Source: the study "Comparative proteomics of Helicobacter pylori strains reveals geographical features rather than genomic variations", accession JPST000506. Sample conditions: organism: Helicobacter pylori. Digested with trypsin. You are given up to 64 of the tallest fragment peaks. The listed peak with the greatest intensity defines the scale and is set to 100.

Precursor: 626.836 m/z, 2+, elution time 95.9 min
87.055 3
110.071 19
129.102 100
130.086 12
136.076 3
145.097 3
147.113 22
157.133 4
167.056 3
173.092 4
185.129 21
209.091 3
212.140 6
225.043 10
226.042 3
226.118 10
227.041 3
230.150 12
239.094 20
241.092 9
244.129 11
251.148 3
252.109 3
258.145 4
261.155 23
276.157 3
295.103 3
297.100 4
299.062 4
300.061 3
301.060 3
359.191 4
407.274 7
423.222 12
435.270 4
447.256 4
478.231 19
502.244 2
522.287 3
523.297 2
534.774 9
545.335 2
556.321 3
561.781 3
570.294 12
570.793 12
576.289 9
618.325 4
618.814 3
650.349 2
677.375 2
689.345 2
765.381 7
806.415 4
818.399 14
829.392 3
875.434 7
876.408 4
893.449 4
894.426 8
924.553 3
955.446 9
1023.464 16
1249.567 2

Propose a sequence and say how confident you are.
IALHNQESVNK (high, 99%)

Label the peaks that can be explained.
y1 = 147.113 | y2 = 261.155 | y4 = 447.256 | y7 = 818.399 | y8 = 955.446 | y8++ = 478.231 | y9++ = 534.774 | y10++ = 570.294 | b2 = 185.129 | b4 = 435.270 | b6 = 677.375 | b7 = 806.415 | b8 = 893.449 | y1-H2O = 129.102 | y1-NH3 = 130.086 | y2-NH3 = 244.129 | y10-NH3++ = 561.781 | b8-H2O = 875.434 | b8-NH3 = 876.408 | a2 = 157.133 | a4 = 407.274 | p-NH3++ = 618.325 | internal LH = 251.148 | internal HN = 252.109 | imm N = 87.055 | imm H = 110.071 | y10++ M+1 = 570.793

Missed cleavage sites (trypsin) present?
None were missed.

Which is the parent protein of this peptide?
site-specific DNA-methyltransferase (adenine-specific) (EC518_01845, A0A438XZ86, Helicobacter pylori), residues 228 to 238 (other genes whose proteins hold it: 1).

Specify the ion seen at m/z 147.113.
Identity of m/z 147.113: y1 - the last residue (K), charge 1+.